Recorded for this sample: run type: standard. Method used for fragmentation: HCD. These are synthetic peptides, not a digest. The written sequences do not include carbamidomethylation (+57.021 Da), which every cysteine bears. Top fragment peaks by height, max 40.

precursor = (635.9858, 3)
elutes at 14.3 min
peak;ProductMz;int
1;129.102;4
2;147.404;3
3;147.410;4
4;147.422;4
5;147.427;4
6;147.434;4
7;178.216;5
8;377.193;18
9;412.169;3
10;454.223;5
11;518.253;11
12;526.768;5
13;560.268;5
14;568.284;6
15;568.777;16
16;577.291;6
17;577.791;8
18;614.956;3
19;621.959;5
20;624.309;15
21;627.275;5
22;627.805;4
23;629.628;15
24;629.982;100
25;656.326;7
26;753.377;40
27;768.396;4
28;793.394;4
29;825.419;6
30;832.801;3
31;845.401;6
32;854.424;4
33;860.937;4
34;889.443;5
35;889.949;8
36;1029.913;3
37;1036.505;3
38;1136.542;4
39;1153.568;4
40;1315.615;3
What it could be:
1) QGANSRPVNQTPPPEGEK (prob. 0.90)
Modifications: none
Molecular formula: C79H128N26O29
Mass error: +0.8 ppm
Cleavages seen: 7 of 17
Residues the ladder does not order: S5-Q10, P13-K18
Annotation:
| m/z | ion |
|---|---|
| 129.102 | y1-H2O |
| 377.193 | y7(2+) |
| 454.223 | b9-NH3(2+) |
| 518.253 | b10-NH3(2+) |
| 526.768 | b10(2+) |
| 568.284 | b11-H2O(2+) |
| 568.777 | b11-NH3(2+) |
| 577.291 | b11(2+) |
| 577.791 | b11(2+) isotope |
| 629.982 | precursor-H2O(3+) |
| 656.326 | y6 |
| 753.377 | y7 |
| 768.396 | y14(2+) |
| 793.394 | b8-NH3 |
| 825.419 | y15(2+) |
| 854.424 | y8 |
| 860.937 | y16(2+) |
| 889.443 | y17(2+) |
| 889.949 | y17(2+) isotope |
| 1136.542 | b11-NH3 |
| 1153.568 | b11 |